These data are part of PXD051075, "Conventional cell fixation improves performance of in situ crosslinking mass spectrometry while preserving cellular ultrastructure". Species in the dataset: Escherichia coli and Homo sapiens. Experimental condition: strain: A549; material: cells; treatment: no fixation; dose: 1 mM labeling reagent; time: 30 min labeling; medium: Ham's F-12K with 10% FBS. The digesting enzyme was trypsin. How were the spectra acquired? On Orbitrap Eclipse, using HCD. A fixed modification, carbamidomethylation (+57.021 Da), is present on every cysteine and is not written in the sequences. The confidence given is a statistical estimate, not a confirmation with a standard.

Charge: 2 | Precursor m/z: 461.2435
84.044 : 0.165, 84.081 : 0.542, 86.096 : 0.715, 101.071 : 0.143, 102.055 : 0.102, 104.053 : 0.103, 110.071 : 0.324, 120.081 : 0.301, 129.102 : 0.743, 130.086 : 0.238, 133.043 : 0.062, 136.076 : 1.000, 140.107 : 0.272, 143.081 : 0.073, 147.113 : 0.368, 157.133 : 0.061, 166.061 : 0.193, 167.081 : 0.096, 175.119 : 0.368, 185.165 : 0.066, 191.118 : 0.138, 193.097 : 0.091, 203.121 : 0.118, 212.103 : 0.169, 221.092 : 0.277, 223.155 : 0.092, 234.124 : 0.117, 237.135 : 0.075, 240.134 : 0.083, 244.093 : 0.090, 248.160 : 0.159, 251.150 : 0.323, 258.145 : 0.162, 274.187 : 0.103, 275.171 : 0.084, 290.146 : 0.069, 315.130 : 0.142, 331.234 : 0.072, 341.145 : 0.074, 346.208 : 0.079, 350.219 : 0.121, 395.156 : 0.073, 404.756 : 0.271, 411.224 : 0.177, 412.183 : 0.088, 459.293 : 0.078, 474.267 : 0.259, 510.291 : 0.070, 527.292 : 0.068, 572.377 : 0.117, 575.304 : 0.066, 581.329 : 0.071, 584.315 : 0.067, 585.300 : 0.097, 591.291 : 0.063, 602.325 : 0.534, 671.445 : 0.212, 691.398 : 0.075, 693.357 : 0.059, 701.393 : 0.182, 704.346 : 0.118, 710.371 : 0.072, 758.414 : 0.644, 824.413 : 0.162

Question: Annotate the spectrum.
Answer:
  175.12 y1
  290.15 y2
  474.27 y3
  602.33 y4
  701.39 y5
  758.41 y6
  221.09 b2
  584.32 y4-18
  585.30 y4-17
  193.10 a2
  84.04 Imm-Q-17
  101.07 Imm-Q
  136.08 Imm-Y

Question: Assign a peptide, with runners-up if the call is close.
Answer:
1. YGVQK(prop)DR (prob. 90%)